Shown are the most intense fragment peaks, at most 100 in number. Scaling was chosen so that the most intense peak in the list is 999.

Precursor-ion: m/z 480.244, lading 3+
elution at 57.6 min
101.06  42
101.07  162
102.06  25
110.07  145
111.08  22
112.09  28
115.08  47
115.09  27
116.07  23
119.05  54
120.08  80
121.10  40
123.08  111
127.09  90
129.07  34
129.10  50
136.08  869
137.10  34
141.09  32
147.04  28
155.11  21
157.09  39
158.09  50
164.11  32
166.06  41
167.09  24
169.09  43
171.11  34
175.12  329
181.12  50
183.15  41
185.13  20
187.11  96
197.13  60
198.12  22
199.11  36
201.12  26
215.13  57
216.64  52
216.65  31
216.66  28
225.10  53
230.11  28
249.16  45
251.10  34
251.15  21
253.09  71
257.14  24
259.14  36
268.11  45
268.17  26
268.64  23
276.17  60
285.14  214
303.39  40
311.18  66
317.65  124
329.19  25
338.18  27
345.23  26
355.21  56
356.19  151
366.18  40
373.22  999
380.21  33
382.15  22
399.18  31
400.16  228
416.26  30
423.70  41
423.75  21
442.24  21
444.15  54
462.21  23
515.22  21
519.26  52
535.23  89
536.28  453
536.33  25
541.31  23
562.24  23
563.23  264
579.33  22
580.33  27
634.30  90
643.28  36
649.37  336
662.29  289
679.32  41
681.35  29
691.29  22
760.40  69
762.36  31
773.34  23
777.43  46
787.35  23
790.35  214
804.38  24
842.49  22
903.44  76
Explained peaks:
- 175.12: y1 +R
- 276.17: y2 +T
- 373.22: y3 +P
- 187.11: y3^2+
- 536.28: y4 +Y
- 268.64: y4^2+
- 649.37: y5 +L
- 777.43: y6 +Q
- 285.14: b2 +FH
- 400.16: b3 +N(+0.98)
- 563.23: b4 +Y
- 662.29: b5 +V
- 790.35: b6 +Q
- 903.44: b7 +L
- 158.09: y1-NH3
- 259.14: y2-NH3
- 355.21: y3-H2O
- 356.19: y3-NH3
- 519.26: y4-NH3
- 760.40: y6-NH3
- 380.21: y6-H2O^2+
- 382.15: b3-H2O
- 257.14: a2
- 535.23: a4
- 634.30: a5
- 762.36: a6
- 171.11: internal-PT-CO
- 199.11: internal-PT
- 225.10: internal-HN(+0.98)-CO
- 253.09: internal-HN(+0.98)
- 515.22: internal-HN(+0.98)YV
- 101.07: immonium Q
- 110.07: immonium H
- 112.09: immonium R-NH3
- 120.08: immonium F
- 136.08: immonium Y
Proposed peptides:
  FHN(+0.98)YVQLYPTR	0.98
Elemental formula: C68H95N17O18
Bond coverage: 9 of 10
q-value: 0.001
Order not shown by the fragments: F1-H2

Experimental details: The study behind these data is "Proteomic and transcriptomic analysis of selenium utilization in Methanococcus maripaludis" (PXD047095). Origin (species): Methanococcus maripaludis. Experimental condition: strain: JJ (DSM 2067); genome: CP026606; material: cells; medium: McSe medium. The protease used was trypsin. Recorded with HCD fragmentation (instrument: Q Exactive).